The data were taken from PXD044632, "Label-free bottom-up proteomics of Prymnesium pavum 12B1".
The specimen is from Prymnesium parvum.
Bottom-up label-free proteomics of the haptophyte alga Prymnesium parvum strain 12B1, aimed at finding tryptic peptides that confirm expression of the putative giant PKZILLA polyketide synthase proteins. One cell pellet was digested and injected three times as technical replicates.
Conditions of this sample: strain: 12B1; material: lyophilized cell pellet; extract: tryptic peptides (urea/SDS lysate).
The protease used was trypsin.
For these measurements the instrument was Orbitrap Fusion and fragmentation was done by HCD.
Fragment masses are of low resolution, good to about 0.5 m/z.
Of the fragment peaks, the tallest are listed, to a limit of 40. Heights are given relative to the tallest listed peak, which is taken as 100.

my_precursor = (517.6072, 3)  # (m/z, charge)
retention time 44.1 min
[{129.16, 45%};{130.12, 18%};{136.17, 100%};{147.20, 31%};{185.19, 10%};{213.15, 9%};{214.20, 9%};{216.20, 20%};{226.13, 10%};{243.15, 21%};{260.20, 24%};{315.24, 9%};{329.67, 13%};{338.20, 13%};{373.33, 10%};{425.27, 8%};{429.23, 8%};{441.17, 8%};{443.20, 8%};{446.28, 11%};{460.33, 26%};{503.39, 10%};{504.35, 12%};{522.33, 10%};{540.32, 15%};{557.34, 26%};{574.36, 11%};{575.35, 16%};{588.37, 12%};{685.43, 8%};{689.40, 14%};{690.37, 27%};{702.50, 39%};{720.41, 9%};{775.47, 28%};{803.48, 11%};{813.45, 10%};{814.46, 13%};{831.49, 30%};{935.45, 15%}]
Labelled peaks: 147.20 y1 | 260.20 y2 | 373.33 y3 | 460.33 y4 | 588.37 y5 | 702.50 y6 | 831.49 y7 | 216.20 b2 | 315.24 b3 | 429.23 b4 | 557.34 b5 | 720.41 b6 | 425.27 b7^2 | 129.16 y1-H2O | 243.15 y2-NH3 | 443.20 y4-NH3 | 685.43 y6-NH3 | 813.45 y7-H2O | 814.46 y7-NH3 | 540.32 b5-NH3 | 136.17 immonium Y
Proposed sequence: SKVNQYENQSLIK (very strong)
PTMs: none
Elemental formula: C67H111N19O23
Calculated monoisotopic mass: 1549.8100 Da
Bond coverage: 11 of 12
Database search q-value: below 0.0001
Protein match: 60S ribosomal protein L35a (AB1Y20_010896, A0AB34ISS4)
Residues: 23-35
Neutral mass: 1549.800 Da
Residues the ladder does not order: S1-K2